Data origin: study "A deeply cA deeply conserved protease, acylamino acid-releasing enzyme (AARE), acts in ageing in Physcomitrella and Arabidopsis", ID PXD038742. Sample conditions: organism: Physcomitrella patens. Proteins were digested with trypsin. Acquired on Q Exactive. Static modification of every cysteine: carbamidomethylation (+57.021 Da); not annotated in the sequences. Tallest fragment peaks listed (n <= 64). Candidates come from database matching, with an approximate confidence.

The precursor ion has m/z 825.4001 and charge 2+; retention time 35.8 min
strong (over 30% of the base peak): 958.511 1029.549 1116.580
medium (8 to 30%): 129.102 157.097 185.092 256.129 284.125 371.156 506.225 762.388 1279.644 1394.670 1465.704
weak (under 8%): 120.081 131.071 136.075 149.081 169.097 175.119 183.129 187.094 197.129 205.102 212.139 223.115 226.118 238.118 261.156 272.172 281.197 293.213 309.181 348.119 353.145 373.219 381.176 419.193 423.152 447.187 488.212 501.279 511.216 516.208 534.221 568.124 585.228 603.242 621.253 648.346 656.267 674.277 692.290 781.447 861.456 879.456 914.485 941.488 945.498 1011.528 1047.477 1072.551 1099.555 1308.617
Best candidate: SPADYSAPVNFQTPR, firm, 99%
Precursor mass error: +0.7 ppm | Bond coverage: 13 of 14 | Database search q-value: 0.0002 | Source protein: Uncharacterized protein (LOC112276042, A0A2K1II50) | Protein positions: 112-126 | Observed mass: 1648.786 Da
Peak annotations: y1 (175.119), y2 (272.172), y3 (373.219), y4 (501.279), y5 (648.346), y6 (762.388), y7 (861.456), y8 (958.511), y9 (1029.549), y10 (1116.580), y11 (1279.644), y12 (1394.670), y13 (1465.704), b2 (185.092), b3 (256.129), b4 (371.156), b5 (534.221), b6 (621.253), b7 (692.290), y8-NH3 (941.488), y10-NH3 (1099.555), b3-H2O (238.118), b4-H2O (353.145), b5-H2O (516.208), b6-H2O (603.242), b7-H2O (674.277), a2 (157.097), a5 (506.225), internal-PA (169.097), internal-PV (197.129), internal-PAD (284.125), internal-YSAP (419.193), internal-PADY (447.187), immonium F (120.081), immonium Y (136.075)